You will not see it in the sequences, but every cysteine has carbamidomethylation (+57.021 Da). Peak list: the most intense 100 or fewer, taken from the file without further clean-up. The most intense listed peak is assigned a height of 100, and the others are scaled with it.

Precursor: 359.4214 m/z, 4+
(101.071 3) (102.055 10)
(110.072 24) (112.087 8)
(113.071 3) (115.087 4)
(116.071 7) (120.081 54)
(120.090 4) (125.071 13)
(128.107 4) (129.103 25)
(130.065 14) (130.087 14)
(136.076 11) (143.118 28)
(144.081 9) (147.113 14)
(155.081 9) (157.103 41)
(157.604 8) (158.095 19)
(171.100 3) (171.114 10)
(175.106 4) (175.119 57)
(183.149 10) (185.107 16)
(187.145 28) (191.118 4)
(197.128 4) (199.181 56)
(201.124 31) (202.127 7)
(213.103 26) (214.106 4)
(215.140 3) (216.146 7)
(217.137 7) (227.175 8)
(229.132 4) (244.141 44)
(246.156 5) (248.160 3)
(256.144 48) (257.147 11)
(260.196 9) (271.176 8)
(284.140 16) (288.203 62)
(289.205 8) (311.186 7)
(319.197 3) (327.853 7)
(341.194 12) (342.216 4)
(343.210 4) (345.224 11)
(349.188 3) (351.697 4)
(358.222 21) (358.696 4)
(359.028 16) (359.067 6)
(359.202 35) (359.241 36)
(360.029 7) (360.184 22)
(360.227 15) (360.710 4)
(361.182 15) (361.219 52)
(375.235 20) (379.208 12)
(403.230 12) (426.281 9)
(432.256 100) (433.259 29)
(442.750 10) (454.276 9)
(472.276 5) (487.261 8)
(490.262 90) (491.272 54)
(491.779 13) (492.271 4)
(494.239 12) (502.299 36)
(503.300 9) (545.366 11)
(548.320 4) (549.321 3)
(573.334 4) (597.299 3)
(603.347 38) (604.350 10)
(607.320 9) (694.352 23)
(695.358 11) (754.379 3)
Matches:
1. TTGHM(+15.99)FHIDFGR 90%
Formula: C63H91N19O18S
Bond coverage: 4 of 11
Precursor neutral mass: 1433.656 Da
Order taken from the database: T1-H7, F10-G11
Annotation: {"175.119": "y1", "120.081": "imm. F", "110.072": "imm. H", "158.095": "y1-17", "379.208": "y3", "494.239": "y4", "607.320": "y5", "112.087": "imm. R-17", "175.106": "a2"}

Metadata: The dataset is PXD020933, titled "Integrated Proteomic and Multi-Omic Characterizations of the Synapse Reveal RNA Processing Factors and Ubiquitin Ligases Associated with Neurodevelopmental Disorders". Species listed for the study: Homo sapiens and Mus musculus. Conditions of this sample: strain: hiPSC-derived induced neurons; material: induced neurons; time: 3 weeks; extract: postsynaptic density fraction. Enzymatic digestion was performed using trypsin. The mass spectrometer used was Q Exactive, with HCD as the fragmentation method.